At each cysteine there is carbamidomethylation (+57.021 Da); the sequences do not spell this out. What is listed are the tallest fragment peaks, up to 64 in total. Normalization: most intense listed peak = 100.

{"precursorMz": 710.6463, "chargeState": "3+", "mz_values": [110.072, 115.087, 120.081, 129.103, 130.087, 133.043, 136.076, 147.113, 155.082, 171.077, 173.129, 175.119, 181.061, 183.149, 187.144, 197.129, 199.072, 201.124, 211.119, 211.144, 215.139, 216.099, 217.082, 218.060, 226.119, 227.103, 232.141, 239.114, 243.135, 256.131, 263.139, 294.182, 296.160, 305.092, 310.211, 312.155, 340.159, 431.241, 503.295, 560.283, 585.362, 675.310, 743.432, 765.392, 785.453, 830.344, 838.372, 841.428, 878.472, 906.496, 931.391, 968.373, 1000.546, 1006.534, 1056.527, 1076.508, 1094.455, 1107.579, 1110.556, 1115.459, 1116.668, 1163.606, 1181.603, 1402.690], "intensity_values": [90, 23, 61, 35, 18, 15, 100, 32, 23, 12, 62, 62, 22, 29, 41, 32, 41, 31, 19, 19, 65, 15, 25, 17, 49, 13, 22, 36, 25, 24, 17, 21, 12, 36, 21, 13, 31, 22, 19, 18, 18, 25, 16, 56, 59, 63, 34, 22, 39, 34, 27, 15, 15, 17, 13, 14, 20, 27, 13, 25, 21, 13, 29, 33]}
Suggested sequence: ESLPQNMSQNYYDEHFK (prob. 99%)
Calculated mass: 2128.9160 Da | Precursor error: +0.5 ppm | Backbone bonds with an ion: 7 of 16 | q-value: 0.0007 | Stretches of unproven order: E1-S2, L3-Y11
Interpreted peaks: immonium H 110.07, immonium F 120.08, y(1)-H2O 129.10, y(1)-NH3 130.09, immonium Y 136.08, y(1) 147.11, b(2)-H2O 199.07, b(2) 217.08, y(2) 294.18, b(3)-H2O 312.16, int. PQN 340.16, y(3) 431.24, y(4) 560.28, y(5) 675.31, y(6) 838.37

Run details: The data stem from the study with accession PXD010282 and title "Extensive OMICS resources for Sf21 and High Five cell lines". Species in the dataset: Spodoptera frugiperda and Trichoplusia ni. The protease here was trypsin. The peak lists were processed by MaxQuant, which moves fragments of known charge to their 1+ m/z.